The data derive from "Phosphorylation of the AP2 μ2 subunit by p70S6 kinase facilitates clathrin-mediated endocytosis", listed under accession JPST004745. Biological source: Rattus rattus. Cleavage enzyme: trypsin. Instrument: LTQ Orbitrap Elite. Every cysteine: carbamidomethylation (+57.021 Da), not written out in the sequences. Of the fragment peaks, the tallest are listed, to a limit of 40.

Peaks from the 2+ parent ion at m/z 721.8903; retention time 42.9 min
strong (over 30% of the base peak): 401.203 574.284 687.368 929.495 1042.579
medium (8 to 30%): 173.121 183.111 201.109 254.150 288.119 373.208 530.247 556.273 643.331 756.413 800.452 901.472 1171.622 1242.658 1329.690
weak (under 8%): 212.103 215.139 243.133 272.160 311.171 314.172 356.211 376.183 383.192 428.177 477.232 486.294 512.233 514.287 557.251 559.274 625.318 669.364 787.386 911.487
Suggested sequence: ISAEIELLPTNDK
P(correct): 99%
Modified residues: none | Molecular formula: C63H107N15O23 | Monoisotopic mass: 1441.7664 Da | Error: -0.3 ppm | Matched intensity: 86% | Backbone bonds with an ion: 10 of 12 | Protein: AP-2 complex subunit mu (Ap2m1, P84092) | Residues: 366-378 | Measured neutral mass: 1441.766 Da | Termini: one end was not made by the enzyme
Marked peaks: [(183.111, "b2-H2O+"), (215.139, "EI-CO internal"), (243.133, "EI internal"), (254.150, "b3-H2O+"), (272.160, "b3+"), (288.119, "SAE internal"), (314.172, "AEI internal"), (373.208, "a4+"), (376.183, "y3+"), (383.192, "b4-H2O+"), (401.203, "b4+"), (428.177, "PTND internal"), (477.232, "y4+"), (486.294, "a5+"), (514.287, "b5+"), (556.273, "y5-H2O+"), (557.251, "y5-NH3+"), (574.284, "y5+"), (625.318, "b6-H2O+"), (643.331, "b6+"), (687.368, "y6+"), (756.413, "b7+"), (800.452, "y7+"), (911.487, "y8-H2O+"), (929.495, "y8+"), (1042.579, "y9+"), (1171.622, "y10+"), (1242.658, "y11+"), (1329.690, "y12+")]